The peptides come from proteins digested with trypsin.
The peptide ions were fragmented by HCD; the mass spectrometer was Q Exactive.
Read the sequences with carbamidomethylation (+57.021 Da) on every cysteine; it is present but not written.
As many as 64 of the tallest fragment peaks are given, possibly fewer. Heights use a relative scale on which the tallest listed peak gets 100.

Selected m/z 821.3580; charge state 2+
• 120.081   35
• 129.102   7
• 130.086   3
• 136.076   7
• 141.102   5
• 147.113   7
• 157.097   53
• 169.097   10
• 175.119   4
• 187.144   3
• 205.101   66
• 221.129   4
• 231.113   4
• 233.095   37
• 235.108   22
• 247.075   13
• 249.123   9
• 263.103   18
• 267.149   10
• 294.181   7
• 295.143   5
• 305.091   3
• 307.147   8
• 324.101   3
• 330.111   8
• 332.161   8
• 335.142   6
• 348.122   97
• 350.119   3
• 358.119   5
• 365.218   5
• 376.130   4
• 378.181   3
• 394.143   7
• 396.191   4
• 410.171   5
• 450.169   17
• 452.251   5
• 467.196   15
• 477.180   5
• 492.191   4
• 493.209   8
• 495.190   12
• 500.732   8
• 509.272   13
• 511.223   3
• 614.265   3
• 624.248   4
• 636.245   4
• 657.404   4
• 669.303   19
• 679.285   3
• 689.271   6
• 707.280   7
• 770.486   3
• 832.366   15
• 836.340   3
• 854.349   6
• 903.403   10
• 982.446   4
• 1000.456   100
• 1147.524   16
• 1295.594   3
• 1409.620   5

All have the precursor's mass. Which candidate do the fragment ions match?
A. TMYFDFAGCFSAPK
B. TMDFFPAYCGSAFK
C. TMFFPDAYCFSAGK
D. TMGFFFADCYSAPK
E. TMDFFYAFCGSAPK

B = TMDFFPAYCGSAFK.

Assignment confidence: 0.99
Fragment annotation:
120.08,immonium F
129.10,y1-H2O
130.09,y1-NH3
136.08,immonium Y
141.10,internal PA-CO
147.11,y1
169.10,internal PA
205.10,a2
233.10,b2
235.11,internal AY
247.08,internal MD
263.10,internal DF
267.15,internal FF-CO
294.18,y2
295.14,internal FF
305.09,internal CGS
324.10,internal YC
330.11,b3-H2O
332.16,internal PAY
348.12,b3
365.22,y3
376.13,internal CGSA
394.14,internal MDF
410.17,internal DFF
452.25,y4
467.20,a4
477.18,b4-H2O
492.19,internal PAYC
495.19,b4
500.73,y9++
509.27,y5
624.25,b5-H2O
636.25,internal PAYCGS
669.30,y6
832.37,y7
903.40,y8
982.45,y9-H2O
1000.46,y9
1147.52,y10
1409.62,y12